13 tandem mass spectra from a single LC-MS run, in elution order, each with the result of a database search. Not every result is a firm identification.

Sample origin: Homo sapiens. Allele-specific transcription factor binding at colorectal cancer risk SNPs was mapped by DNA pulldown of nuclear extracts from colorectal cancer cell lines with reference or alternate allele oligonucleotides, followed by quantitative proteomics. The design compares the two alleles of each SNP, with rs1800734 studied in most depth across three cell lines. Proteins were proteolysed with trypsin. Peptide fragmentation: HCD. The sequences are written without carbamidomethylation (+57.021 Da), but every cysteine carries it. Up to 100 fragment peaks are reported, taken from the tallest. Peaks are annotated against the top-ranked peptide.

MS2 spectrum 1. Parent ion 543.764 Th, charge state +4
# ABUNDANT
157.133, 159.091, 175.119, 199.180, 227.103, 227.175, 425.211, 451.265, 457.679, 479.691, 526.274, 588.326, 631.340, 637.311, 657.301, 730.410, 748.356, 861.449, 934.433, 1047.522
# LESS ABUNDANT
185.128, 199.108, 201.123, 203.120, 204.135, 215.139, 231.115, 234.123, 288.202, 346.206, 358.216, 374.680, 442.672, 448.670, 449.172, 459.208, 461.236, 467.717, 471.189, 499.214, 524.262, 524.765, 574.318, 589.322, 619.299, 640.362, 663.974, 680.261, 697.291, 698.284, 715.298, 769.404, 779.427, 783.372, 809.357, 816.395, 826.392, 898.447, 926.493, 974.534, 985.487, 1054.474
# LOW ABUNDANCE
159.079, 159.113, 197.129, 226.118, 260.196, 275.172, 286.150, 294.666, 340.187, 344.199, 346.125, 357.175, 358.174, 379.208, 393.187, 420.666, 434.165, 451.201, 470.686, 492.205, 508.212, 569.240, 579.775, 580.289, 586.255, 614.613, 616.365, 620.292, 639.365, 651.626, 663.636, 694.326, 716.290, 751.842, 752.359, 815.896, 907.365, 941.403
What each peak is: {"175.12": "y1 +R", "288.20": "y2 +L", "451.27": "y3 +Y", "588.33": "y4 +H", "294.67": "y4++", "748.36": "y5 +C", "374.68": "y5++", "934.43": "y6 +W", "467.72": "y6++", "1047.52": "y7 +I", "524.26": "y7++", "637.31": "y9++ +PE", "425.21": "y9+++", "694.33": "y10++ +N", "751.84": "y11++ +D", "815.90": "y12++ +K", "620.29": "y14+++ +NN", "185.13": "b2 +AL", "393.19": "b7++", "286.15": "y4-NH3++", "459.21": "y6-NH3++", "579.78": "y8-H2O++", "157.13": "a2", "340.19": "int. PEI", "357.18": "int. LEN", "358.17": "int. NKD", "159.09": "imm W", "524.77": "y7++ isotope", "816.40": "y12++ isotope"}
Top hit: ALENNKDNPEIWCHYLR - near certain
Share of listed intensity explained: 35%; Bonds covered: 13 of 16; Protein's organism: Homo sapiens

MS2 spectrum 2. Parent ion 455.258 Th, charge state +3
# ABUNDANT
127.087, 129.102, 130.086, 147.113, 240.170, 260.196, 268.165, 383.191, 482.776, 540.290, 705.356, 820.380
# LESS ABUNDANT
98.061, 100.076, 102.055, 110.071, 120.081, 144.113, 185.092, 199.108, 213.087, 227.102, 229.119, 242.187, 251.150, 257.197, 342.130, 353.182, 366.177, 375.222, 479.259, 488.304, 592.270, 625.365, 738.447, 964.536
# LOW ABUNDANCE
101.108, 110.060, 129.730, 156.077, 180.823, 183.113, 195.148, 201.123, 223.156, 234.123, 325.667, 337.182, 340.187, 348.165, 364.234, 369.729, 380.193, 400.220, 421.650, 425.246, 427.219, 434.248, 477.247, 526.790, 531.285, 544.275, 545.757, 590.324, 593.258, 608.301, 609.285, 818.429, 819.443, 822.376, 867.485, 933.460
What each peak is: {"147.11": "y1 +K", "260.20": "y2 +I", "375.22": "y3 +D", "488.30": "y4 +L", "625.37": "y5 +H", "738.45": "y6 +L", "369.73": "y6++", "867.49": "y7 +E", "434.25": "y7++", "964.54": "y8 +P", "482.78": "y8++", "540.29": "y9++ +D", "400.22": "b3 +(carb)-KLD", "129.10": "y1-H2O", "130.09": "y1-NH3", "242.19": "y2-H2O", "425.25": "y7-H2O++", "531.29": "y9-H2O++", "268.17": "b2-NH3", "383.19": "b3-NH3", "479.26": "b4-H2O", "608.30": "b5-H2O", "609.29": "b5-NH3", "544.28": "b9-NH3++", "144.11": "a1", "257.20": "a2", "185.09": "int. DP-CO", "199.11": "int. PE-CO", "201.12": "int. LD-CO", "213.09": "int. DP", "223.16": "int. LH-CO", "227.10": "int. PE", "229.12": "int. LD", "251.15": "int. LH", "340.19": "int. PEL", "342.13": "int. DPE", "364.23": "int. LHL", "366.18": "int. HLD", "380.19": "int. ELH", "477.25": "int. PELH", "705.36": "int. PELHLD", "101.11": "imm K", "102.06": "imm E", "110.07": "imm H"}
Top hit: (carb)-KLDPELHLDIK - near certain
Share of listed intensity explained: 70%; Bonds covered: 9 of 10; Protein's organism: Homo sapiens

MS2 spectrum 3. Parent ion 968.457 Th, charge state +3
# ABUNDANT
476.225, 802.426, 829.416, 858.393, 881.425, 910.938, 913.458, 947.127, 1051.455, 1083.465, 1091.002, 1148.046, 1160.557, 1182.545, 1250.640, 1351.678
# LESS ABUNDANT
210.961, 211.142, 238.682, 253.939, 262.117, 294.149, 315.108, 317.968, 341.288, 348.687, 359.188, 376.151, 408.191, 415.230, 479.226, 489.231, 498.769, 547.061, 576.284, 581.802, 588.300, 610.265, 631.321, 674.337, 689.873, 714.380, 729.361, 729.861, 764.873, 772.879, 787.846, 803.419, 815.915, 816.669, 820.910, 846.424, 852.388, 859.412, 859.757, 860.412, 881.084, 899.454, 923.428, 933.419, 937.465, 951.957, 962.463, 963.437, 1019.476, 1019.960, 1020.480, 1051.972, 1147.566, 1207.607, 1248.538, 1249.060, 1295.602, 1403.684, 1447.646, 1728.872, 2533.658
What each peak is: {"294.15": "y2 +M(ox)K", "408.19": "y3 +N", "479.23": "y4 +A", "610.27": "y5 +M", "852.39": "y7 +EL", "923.43": "y8 +A", "1083.47": "y9 +C", "1051.46": "y18++", "881.08": "y23+++", "476.23": "b4", "674.34": "b6 +PT", "802.43": "b7 +K", "498.77": "b9++ +PP", "1207.61": "b11 +PN", "729.36": "b13++ +SY", "772.88": "b14++ +S", "829.42": "b15++ +L", "910.94": "b16++ +Y", "1091.00": "b19++ +CAE", "1147.57": "b20++ +L", "415.23": "y4-CH4SO", "1295.60": "y11-CH4SO", "1019.48": "y18-CH4SO++", "820.91": "b15-NH3++", "947.13": "precursor-CH4SO+++", "962.46": "precursor-H2O+++", "729.86": "b13++ isotope", "881.43": "y23+++ isotope"}
Top hit: FDGRPTKPPPNSYSLYCAELMANM(ox)K - near certain
Share of listed intensity explained: 45%; Bonds covered: 17 of 24; Protein's organism: Homo sapiens

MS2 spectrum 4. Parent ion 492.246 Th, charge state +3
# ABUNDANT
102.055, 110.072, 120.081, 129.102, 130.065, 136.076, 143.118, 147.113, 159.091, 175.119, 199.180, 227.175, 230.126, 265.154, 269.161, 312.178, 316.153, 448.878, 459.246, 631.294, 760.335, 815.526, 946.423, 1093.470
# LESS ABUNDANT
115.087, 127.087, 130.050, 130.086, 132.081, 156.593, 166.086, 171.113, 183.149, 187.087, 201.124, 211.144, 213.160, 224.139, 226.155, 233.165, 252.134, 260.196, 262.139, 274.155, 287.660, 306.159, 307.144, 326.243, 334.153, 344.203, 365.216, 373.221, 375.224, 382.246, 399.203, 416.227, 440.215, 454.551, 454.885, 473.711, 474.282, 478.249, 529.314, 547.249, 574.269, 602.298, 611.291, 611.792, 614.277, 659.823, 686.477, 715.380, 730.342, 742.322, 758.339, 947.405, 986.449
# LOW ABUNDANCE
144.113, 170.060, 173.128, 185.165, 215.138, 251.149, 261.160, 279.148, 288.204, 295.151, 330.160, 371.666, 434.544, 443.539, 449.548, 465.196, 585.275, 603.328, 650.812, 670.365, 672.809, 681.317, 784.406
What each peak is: {"175.12": "y1 +R", "312.18": "y2 +H", "156.59": "y2++", "459.25": "y3 +F", "230.13": "y3++", "574.27": "y4 +D", "631.29": "y5 +G", "316.15": "y5++", "760.34": "y6 +E", "946.42": "y7 +W", "473.71": "y7++", "1093.47": "y8 +F", "547.25": "y8++", "611.29": "y9++ +K", "659.82": "y10++ +P", "440.22": "y10+++", "382.25": "b3 +(carb)-LPK", "529.31": "b4 +F", "715.38": "b5 +W", "650.81": "b10++", "295.15": "y2-NH3", "614.28": "y5-NH3", "307.14": "y5-H2O++", "742.32": "y6-H2O", "371.67": "y6-H2O++", "465.20": "y7-NH3++", "602.30": "y9-H2O++", "365.22": "b3-NH3", "129.10": "a1", "226.16": "a2", "306.16": "int. FW-CO", "334.15": "int. FW", "373.22": "int. PKF", "102.06": "imm E", "110.07": "imm H", "120.08": "imm F", "159.09": "imm W"}
Top hit: (carb)-LPKFWEGDFHR - near certain
Share of listed intensity explained: 51%; Bonds covered: 10 of 10; Protein's organism: Homo sapiens

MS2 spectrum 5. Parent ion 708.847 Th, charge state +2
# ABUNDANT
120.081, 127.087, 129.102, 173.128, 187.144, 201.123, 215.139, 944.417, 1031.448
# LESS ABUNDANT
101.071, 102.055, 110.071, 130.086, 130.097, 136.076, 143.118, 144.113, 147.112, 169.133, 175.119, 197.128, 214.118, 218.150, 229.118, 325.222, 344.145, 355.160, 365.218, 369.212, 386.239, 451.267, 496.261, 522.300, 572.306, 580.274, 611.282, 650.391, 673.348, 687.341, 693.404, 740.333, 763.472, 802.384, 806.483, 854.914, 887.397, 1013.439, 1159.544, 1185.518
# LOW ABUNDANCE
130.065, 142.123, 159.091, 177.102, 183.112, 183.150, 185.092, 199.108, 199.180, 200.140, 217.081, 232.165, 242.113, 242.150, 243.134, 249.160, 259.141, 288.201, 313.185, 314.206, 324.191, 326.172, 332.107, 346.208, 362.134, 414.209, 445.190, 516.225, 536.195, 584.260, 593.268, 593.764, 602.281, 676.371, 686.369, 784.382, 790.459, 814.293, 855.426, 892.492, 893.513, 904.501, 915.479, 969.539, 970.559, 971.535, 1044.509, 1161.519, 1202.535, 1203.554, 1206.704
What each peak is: {"147.11": "y1 +K", "218.15": "y2 +A", "365.22": "y3 +F", "496.26": "y4 +M", "611.28": "y5 +D", "740.33": "y6 +E", "887.40": "y7 +F", "944.42": "y8 +G", "1031.45": "y9 +S", "516.23": "y9++", "1159.54": "y10 +K", "580.27": "y10++", "386.24": "b3 +(carb)-TLK", "129.10": "y1-H2O", "130.09": "y1-NH3", "200.14": "y2-H2O", "201.12": "y2-NH3", "593.27": "y5-H2O", "1013.44": "y9-H2O", "369.21": "b3-NH3", "102.06": "imm E", "120.08": "imm F"}
Top hit: (carb)-TLKSGFEDMFAK - very likely
Share of listed intensity explained: 37%; Bonds covered: 10 of 11; Protein's organism: Homo sapiens

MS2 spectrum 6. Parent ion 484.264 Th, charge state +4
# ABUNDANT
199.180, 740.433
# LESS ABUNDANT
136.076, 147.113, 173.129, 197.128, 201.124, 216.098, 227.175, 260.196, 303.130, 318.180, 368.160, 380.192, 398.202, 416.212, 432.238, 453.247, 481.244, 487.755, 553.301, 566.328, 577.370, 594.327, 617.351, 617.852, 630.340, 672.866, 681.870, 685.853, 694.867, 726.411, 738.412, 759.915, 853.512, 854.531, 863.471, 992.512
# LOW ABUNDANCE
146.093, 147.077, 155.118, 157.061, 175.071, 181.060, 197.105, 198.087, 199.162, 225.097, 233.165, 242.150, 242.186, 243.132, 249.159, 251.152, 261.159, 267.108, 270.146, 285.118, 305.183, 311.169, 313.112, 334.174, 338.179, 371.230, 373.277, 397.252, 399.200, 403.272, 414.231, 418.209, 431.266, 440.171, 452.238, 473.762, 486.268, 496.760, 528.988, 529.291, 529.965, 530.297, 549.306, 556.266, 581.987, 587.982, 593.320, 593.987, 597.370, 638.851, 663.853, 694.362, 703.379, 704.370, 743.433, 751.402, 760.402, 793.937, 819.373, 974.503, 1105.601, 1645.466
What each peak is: {"147.11": "y1 +K", "260.20": "y2 +L", "397.25": "y3 +H", "597.37": "y5 +IS", "726.41": "y6 +E", "863.47": "y7 +H", "432.24": "y7++", "992.51": "y8 +E", "496.76": "y8++", "1105.60": "y9 +L", "553.30": "y9++", "638.85": "y10++ +K(carb)", "703.38": "y11++ +E", "759.92": "y12++ +I", "201.12": "b2 +LS", "416.21": "b4 +SQ", "529.29": "b5 +I", "242.19": "y2-H2O", "974.50": "y8-H2O", "487.76": "y8-H2O++", "630.34": "y10-NH3++", "694.36": "y11-H2O++", "751.40": "y12-NH3++", "270.15": "b3-H2O", "398.20": "b4-H2O", "173.13": "a2", "285.12": "int. SSQ-H2O", "303.13": "int. SSQ", "338.18": "int. ISH", "380.19": "int. LEH", "414.23": "int. IEK(carb)"}
Top hit: LSSQIEK(carb)LEHEISHLK - toss-up or (carb)-LSSQIEKLEHEISHLK - toss-up
Same sequence; the site is what is uncertain.
Protein's organism: Homo sapiens

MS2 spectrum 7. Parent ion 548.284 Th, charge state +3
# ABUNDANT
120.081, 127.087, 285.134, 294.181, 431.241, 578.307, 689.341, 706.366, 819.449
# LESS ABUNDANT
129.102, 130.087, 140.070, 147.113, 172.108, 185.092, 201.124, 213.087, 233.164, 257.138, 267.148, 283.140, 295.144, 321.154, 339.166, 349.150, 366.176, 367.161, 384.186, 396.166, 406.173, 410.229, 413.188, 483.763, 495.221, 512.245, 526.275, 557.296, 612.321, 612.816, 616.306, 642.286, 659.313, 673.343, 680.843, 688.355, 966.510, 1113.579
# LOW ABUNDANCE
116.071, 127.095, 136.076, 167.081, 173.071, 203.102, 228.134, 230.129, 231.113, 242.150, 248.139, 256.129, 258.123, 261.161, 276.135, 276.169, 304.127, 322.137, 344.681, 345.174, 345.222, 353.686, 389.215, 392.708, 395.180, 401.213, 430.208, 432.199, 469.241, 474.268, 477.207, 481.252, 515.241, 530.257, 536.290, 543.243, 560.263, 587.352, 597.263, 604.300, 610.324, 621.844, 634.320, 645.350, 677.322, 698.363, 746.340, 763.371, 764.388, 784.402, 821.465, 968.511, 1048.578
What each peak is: {"147.11": "y1 +K", "294.18": "y2 +F", "431.24": "y3 +H", "578.31": "y4 +F", "706.37": "y5 +Q", "353.69": "y5++", "819.45": "y6 +L", "410.23": "y6++", "966.51": "y7 +F", "483.76": "y7++", "1113.58": "y8 +F", "557.30": "y8++", "530.26": "b4", "677.32": "b5 +F", "339.17": "b5++", "469.24": "b7++ +FL", "129.10": "y1-H2O", "130.09": "y1-NH3", "276.17": "y2-H2O", "689.34": "y5-NH3", "345.17": "y5-NH3++", "612.82": "y9-NH3++", "384.19": "b3-H2O", "512.25": "b4-H2O", "659.31": "b5-H2O", "233.16": "int. FL-CO", "242.15": "int. LQ", "248.14": "int. QF-CO", "257.14": "int. FH-CO", "261.16": "int. FL", "267.15": "int. FF-CO", "276.14": "int. QF", "285.13": "int. FH", "295.14": "int. FF", "389.22": "int. FLQ", "432.20": "int. FHF", "526.28": "int. LQFH", "536.29": "int. QFFL", "560.26": "int. QFHF", "120.08": "imm F"}
Top hit: (carb)-ETKQFFLQFHFK - near certain
Share of listed intensity explained: 65%; Bonds covered: 8 of 11; Protein's organism: Homo sapiens

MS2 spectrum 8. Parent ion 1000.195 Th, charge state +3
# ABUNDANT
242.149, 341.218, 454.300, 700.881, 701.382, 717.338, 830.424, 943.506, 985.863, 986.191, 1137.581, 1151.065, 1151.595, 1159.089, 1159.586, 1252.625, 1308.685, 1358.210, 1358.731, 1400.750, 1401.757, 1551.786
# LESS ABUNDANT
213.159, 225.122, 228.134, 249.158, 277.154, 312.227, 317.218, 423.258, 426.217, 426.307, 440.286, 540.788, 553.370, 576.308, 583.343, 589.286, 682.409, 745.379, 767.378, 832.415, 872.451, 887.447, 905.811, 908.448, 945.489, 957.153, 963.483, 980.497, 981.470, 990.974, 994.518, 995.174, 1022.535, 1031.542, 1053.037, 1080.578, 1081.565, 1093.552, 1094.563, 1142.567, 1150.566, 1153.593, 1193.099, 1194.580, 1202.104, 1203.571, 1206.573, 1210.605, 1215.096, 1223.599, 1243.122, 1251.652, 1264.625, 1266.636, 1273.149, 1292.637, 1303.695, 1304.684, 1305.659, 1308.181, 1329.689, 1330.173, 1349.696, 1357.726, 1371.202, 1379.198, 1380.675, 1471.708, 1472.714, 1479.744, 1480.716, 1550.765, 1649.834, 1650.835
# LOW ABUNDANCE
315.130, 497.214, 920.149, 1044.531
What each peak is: {"426.22": "y3 +NHR", "589.29": "y4 +Y", "717.34": "y5 +Q", "830.42": "y6 +L", "943.51": "y7 +L", "1080.58": "y8 +H", "540.79": "y8++", "1151.60": "y9 +A", "576.31": "y9++", "1266.64": "y10 +D", "1380.68": "y11 +N", "1479.74": "y12 +V", "1550.77": "y13 +A", "1649.83": "y14 +V", "1053.04": "y17++ +HFK(carb)", "1159.09": "y19++ +PD", "1223.60": "y20++ +E", "1273.15": "y21++ +V", "1329.69": "y22++ +L", "1379.20": "y23++ +V", "242.15": "b2 +IQ", "341.22": "b3 +V", "454.30": "b4 +L", "553.37": "b5 +V", "682.41": "b6 +E", "1031.54": "b9 +PDH", "1349.70": "b11 +FK(carb)", "767.38": "y13-NH3++", "1044.53": "y17-NH3++", "1150.57": "y19-NH3++", "1215.10": "y20-NH3++", "1264.63": "y21-NH3++", "225.12": "b2-NH3", "426.31": "a4", "994.52": "precursor-NH3+++", "213.16": "int. VL", "228.13": "int. QV", "312.23": "int. VLV", "440.29": "int. QVLV", "497.21": "int. PDHF", "1151.07": "y19-NH3++ isotope", "1159.59": "y19++ isotope", "1650.84": "y14 isotope"}
Top hit: IQVLVEPDHFK(carb)VAVNDAHLLQYNHR - near certain
Share of listed intensity explained: 51%; Bonds covered: 19 of 24; Protein's organism: Homo sapiens

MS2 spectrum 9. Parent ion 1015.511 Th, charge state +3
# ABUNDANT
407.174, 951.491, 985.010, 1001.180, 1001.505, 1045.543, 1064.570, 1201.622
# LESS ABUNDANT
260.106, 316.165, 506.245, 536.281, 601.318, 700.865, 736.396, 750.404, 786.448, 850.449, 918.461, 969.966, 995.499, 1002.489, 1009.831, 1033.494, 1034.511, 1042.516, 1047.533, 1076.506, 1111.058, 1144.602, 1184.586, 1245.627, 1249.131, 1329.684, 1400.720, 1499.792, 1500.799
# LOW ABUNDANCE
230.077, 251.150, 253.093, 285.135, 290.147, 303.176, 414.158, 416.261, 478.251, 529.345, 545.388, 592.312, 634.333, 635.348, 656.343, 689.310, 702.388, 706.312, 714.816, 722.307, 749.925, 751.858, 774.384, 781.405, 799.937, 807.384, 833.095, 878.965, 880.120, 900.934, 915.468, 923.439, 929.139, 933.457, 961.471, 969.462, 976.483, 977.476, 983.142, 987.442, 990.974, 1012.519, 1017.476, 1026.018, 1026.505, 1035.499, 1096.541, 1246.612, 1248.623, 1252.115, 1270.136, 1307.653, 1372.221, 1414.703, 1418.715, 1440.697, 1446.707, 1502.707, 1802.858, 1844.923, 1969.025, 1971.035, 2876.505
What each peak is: {"290.15": "y2 +DR", "536.28": "y4 +FV", "635.35": "y5 +V", "736.40": "y6 +T", "850.45": "y7 +N", "951.49": "y8 +T", "1064.57": "y9 +L", "1201.62": "y10 +H", "601.32": "y10++", "1329.68": "y11 +Q", "1400.72": "y12 +A", "700.87": "y12++", "1499.79": "y13 +V", "750.40": "y13++", "799.94": "y14++ +V", "878.97": "y16++ +SA", "1969.03": "y18 +PD", "985.01": "y18++", "1042.52": "y19++ +D", "1111.06": "y20++ +H", "1184.59": "y21++ +F", "1270.14": "y22++ +K(carb)", "880.12": "y23+++ +V", "929.14": "y24+++ +F", "260.11": "b2 +VC", "407.17": "b3 +F", "506.25": "b4 +V", "961.47": "b7 +K(carb)FH", "1076.51": "b8 +D", "990.97": "b17++", "1047.53": "b18++ +L", "592.31": "y10-H2O++", "656.34": "y11-H2O++", "976.48": "y18-NH3++", "807.38": "b6-NH3", "714.82": "b12-H2O++", "1246.61": "b22-NH3++", "478.25": "a4", "1009.83": "precursor-NH3+++", "251.15": "int. HL", "253.09": "int. HD", "285.14": "int. FH", "1500.80": "y13 isotope"}
Top hit: VCFVK(carb)FHDPDSAVVAQHLTNTVFVDR - near certain
Share of listed intensity explained: 53%; Bonds covered: 20 of 25; Protein's organism: Homo sapiens

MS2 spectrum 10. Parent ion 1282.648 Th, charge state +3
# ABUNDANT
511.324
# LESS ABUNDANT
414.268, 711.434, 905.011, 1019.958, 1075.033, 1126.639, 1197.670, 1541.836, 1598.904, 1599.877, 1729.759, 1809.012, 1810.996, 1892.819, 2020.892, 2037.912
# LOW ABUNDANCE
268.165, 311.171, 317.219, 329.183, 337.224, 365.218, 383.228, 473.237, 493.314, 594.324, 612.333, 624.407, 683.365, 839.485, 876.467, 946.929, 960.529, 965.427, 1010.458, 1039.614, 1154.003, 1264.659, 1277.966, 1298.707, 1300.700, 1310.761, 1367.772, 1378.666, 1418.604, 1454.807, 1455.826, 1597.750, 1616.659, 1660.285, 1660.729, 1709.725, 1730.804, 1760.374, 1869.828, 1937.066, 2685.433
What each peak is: {"317.22": "y3 +GIK", "414.27": "y4 +P", "511.32": "y5 +P", "624.41": "y6 +L", "711.43": "y7 +S", "839.49": "y8 +Q", "1039.61": "y10 +SL", "1126.64": "y11 +S", "1197.67": "y12 +A", "1310.76": "y13 +I", "1367.77": "y14 +G", "1454.81": "y15 +S", "1541.84": "y16 +S", "1598.90": "y17 +G", "1809.01": "y19 +PI", "905.01": "y19++", "1937.07": "y20 +Q", "329.18": "b3 +QSI", "473.24": "b5 +GS", "2037.91": "b19", "960.53": "y20-NH3++", "311.17": "b3-H2O", "1616.66": "b16-NH3", "1729.76": "b17-NH3", "1892.82": "b18-NH3", "946.93": "b18-NH3++", "2020.89": "b19-NH3", "1010.46": "b19-H2O++", "268.17": "int. PIG", "365.22": "int. LPPG"}
Top hit: QSIGSTSSASVNHFDDLYQPIGSSGIASSLQSLPPGIK - very likely
Share of listed intensity explained: 73%; Bonds covered: 18 of 37; Protein's organism: Homo sapiens

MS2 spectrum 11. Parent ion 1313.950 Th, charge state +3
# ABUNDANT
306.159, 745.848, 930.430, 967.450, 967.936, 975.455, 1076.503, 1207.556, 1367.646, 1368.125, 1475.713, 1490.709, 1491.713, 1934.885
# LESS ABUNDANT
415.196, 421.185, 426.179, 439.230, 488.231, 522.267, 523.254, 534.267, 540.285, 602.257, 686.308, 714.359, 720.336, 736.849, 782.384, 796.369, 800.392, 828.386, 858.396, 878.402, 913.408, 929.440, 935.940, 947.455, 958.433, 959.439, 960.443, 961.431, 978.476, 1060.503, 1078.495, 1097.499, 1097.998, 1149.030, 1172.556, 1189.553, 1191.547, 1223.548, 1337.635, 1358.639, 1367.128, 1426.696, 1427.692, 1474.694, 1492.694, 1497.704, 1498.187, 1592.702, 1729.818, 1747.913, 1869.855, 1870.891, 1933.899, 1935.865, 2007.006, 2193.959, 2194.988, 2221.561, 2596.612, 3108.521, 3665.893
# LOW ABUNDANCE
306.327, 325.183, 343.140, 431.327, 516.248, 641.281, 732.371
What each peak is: {"306.16": "y2 +MR", "421.19": "y3 +D", "534.27": "y4 +L", "720.34": "y6 +GE", "878.40": "y8 +GT", "975.46": "y9 +P", "488.23": "y9++", "1076.50": "y10 +T", "1223.55": "y11 +M(ox)", "1490.71": "y14 +PGL", "745.85": "y14++", "796.37": "y15++ +T", "1933.90": "y19", "967.45": "y19++", "2193.96": "y21 +PY", "1097.50": "y21++", "1367.13": "y27++", "732.37": "b7", "947.46": "b9 +NT", "1207.56": "b11 +PY", "958.43": "y9-NH3", "1426.70": "y14-CH4SO", "736.85": "y14-H2O++", "1358.64": "y27-NH3++", "602.26": "b6-NH3", "714.36": "b7-H2O", "828.39": "b8-H2O", "929.44": "b9-H2O", "930.43": "b9-NH3", "1189.55": "b11-H2O", "1729.82": "b17-NH3", "343.14": "int. PGGM", "415.20": "int. PYPG", "439.23": "int. PGGLN", "516.25": "int. PGLM(ox)T", "1098.00": "y21++ isotope", "1427.69": "y14-CH4SO isotope", "1491.71": "y14 isotope"}
Top hit: QTQFGGLNTPYPGGLNTPYPGGMTPGLM(ox)TPGTGELDMR - very likely
Share of listed intensity explained: 61%; Bonds covered: 15 of 37; Protein's organism: Homo sapiens

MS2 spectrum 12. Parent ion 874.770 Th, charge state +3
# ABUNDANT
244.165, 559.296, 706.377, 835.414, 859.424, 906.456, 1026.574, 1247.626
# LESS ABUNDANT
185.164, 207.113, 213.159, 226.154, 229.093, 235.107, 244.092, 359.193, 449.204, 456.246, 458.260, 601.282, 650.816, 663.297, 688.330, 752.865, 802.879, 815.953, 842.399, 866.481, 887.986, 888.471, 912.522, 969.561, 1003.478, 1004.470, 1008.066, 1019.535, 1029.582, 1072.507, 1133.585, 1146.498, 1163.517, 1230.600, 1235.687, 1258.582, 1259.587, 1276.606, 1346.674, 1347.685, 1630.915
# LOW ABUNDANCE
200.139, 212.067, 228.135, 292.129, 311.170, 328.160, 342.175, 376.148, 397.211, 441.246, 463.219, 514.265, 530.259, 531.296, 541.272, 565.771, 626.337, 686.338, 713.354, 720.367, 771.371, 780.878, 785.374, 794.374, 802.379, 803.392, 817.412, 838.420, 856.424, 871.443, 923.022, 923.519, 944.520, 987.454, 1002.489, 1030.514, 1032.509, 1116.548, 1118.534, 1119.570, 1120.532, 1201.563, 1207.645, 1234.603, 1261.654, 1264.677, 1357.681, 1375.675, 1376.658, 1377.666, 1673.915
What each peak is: {"244.17": "y2 +PK", "359.19": "y3 +D", "458.26": "y4 +V", "706.38": "y6 +FT", "835.41": "y7 +E", "906.46": "y8 +A", "1019.54": "y9 +L", "1133.59": "y10 +N", "1247.63": "y11 +N", "1346.67": "y12 +V", "235.11": "b2 +AY", "292.13": "b3 +G", "559.30": "b6 +PGL", "688.33": "b7 +E", "859.42": "b8 +K(carb)", "1003.48": "b10 +SG", "1163.52": "b11 +C", "1276.61": "b12 +I", "1375.68": "b13 +V", "802.38": "b15++ +NN", "1032.51": "b19++", "226.15": "y2-H2O", "817.41": "y7-H2O", "1116.55": "y10-NH3", "1230.60": "y11-NH3", "541.27": "b6-H2O", "842.40": "b8-NH3", "1146.50": "b11-NH3", "1258.58": "b12-H2O", "1259.59": "b12-NH3", "207.11": "a2", "531.30": "a6", "185.16": "int. IV-CO", "200.14": "int. NL-CO", "213.16": "int. IV", "228.14": "int. NL", "229.09": "int. NN", "328.16": "int. VNN", "342.18": "int. NNL", "397.21": "int. PGLE", "441.25": "int. IVNN", "449.20": "int. AEFT", "463.22": "int. FTVD", "1347.69": "y12 isotope"}
Top hit: AYGPGLEK(carb)SGCIVNNLAEFTVDPK - very likely or (carb)-AYGPGLEKSGCIVNNLAEFTVDPK - long shot
Same sequence; the site is what is uncertain.
Share of listed intensity explained: 65%; Bonds covered: 18 of 23; Protein's organism: Homo sapiens

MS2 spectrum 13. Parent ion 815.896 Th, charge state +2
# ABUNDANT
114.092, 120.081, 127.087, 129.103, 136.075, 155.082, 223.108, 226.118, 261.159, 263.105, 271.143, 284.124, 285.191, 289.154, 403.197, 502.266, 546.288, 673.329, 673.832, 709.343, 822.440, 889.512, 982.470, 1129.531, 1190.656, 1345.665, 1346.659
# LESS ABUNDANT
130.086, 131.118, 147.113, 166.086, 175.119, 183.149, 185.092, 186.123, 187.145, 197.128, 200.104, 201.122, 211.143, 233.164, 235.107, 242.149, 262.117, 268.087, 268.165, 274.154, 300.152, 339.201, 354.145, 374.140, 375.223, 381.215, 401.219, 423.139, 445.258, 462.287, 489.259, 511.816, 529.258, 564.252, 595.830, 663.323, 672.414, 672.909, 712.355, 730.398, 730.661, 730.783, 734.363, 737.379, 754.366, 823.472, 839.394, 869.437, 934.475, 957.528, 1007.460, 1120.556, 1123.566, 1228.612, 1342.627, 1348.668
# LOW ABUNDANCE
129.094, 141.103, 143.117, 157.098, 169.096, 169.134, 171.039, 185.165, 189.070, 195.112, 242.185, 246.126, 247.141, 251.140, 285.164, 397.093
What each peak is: {"147.11": "y1 +K", "375.22": "y3 +VE", "489.26": "y4 +N", "546.29": "y5 +G", "709.34": "y6 +Y", "822.44": "y7 +L", "982.47": "y8 +C", "1129.53": "y9 +F", "1228.61": "y10 +V", "1342.63": "y11 +N", "289.15": "b2 +(ac)-VF", "403.20": "b3 +N", "502.27": "b4 +V", "129.10": "y1-H2O", "130.09": "y1-NH3", "529.26": "y5-NH3", "663.32": "y11-NH3++", "271.14": "b2-H2O", "114.09": "a1", "261.16": "a2", "120.08": "imm F", "136.08": "imm Y"}
Top hit: (ac)-VFNVFCLYGNVEK - very likely
Share of listed intensity explained: 41%; Bonds covered: 10 of 12; Protein's organism: Homo sapiens